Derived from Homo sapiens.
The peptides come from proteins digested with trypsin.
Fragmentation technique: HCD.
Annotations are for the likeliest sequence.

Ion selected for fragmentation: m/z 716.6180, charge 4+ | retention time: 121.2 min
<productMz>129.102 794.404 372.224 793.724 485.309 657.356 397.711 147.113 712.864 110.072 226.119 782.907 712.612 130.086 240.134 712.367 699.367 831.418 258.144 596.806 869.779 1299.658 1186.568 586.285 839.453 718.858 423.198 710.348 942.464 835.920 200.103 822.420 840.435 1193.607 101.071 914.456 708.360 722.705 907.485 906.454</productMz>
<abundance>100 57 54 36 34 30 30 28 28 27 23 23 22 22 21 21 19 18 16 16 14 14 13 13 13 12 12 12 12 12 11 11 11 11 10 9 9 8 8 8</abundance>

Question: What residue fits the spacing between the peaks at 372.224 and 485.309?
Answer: That is a gap of 113.085, so it matches leucine or isoleucine (L/I) (residue mass 113.084).

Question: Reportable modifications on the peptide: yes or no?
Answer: Negative.

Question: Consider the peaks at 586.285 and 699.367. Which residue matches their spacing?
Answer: Observed difference: 113.082. Matching residue: leucine or isoleucine (L/I). Residue mass: 113.084.

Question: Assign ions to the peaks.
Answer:
ion	m/z
y1	147.113
y3	372.224
y4	485.309
y6	657.356
y7++	397.711
y13++	718.858
y14++	782.907
y15++	839.453
b2	258.144
b5	586.285
b6	699.367
b8	914.456
b11	1186.568
b12	1299.658
b15++	835.920
b22+++	793.724
b23+++	831.418
b25+++	906.454
y1-H2O	129.102
y1-NH3	130.086
y13-NH3++	710.348
b2-H2O	240.134
parent-NH3++++	712.367
int AQ	200.103
int PQ	226.119
int LHGD	423.198
imm. Q	101.071
imm. H	110.072
parent-NH3++++ iso1	712.612
parent-NH3++++ iso2	712.864

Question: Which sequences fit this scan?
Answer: KEAQELSQNSAIKQDAQSLHGDIPQK
Estimated confidence: 99%
Runners-up: none in contention